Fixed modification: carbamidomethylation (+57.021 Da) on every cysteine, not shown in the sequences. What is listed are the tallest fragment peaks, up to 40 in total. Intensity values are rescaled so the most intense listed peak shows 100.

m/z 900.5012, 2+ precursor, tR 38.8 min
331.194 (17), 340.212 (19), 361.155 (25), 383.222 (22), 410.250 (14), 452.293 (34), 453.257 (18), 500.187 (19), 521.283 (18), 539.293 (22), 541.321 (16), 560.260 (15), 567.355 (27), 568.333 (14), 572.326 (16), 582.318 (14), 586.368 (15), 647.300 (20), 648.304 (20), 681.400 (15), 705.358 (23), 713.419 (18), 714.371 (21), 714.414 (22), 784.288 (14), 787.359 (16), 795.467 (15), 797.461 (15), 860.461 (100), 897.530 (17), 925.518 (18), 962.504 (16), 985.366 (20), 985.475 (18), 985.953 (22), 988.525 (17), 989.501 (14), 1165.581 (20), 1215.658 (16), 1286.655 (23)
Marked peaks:
mz,ion
860.461,y8+
988.525,y9+
1215.658,y12+
1286.655,y13+
713.419,b8+
383.222,b4-H2O+
567.355,b6-H2O+
Best match: LTSVLAGAVQPGDVVM[Oxidation]VK
P(correct): 90%
Formula: C79H138N20O25S
Bonds covered: 5 of 17
Protein match: UDP-N-acetylmuramoyl-tripeptide--D-alanyl-D-alanine ligase (murF, A0A0H3C9K8)
Residues: 422-439
Species: Caulobacter vibrioides
Neutral mass: 1798.988 Da
Stretches of unproven order: L1-L5, G7-A8, P11-K18

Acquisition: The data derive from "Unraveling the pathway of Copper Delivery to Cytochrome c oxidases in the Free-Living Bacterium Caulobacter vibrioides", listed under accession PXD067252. Organism: Caulobacter vibrioides NA1000. Sample conditions: strain: NA1000; material: whole cells. For digestion, trypsin was used. Mass spectrometer used: timsTOF Pro.